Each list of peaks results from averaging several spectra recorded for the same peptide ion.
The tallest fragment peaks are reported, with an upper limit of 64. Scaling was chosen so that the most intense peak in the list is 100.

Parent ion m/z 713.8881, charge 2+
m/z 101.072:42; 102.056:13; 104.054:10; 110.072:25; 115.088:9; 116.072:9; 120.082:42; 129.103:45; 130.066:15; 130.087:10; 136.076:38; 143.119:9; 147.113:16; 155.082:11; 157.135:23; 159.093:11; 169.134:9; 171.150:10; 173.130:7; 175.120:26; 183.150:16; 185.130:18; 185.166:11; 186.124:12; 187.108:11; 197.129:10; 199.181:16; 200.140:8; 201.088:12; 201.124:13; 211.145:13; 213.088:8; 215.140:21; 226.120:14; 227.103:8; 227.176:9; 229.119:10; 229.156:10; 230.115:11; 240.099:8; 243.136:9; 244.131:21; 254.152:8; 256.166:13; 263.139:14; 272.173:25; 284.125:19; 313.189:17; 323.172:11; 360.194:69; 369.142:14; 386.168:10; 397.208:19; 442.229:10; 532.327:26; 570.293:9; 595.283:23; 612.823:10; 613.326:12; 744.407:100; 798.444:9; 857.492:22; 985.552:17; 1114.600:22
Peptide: ALQEQIPDFIPR - confident
Elemental formula: C65H103N17O19 | Calculated monoisotopic mass: 1425.7616 Da | Cleavages seen: 8 of 11
Matched peaks: immonium Q = 101.072, immonium E = 102.056, immonium F = 120.082, a2 = 157.135, y1 = 175.120, b2 = 185.130, y2 = 272.173, b3 = 313.189, int(QEQ) = 386.168, b4 = 442.229, y4 = 532.327, b5 = 570.293, y10-18(2+) = 612.823, y10-18(2+) M+1 = 613.326, y6 = 744.407, y7 = 857.492, y8 = 985.552, y9 = 1114.600

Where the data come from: The specimen is from Escherichia coli. Fragmented by HCD.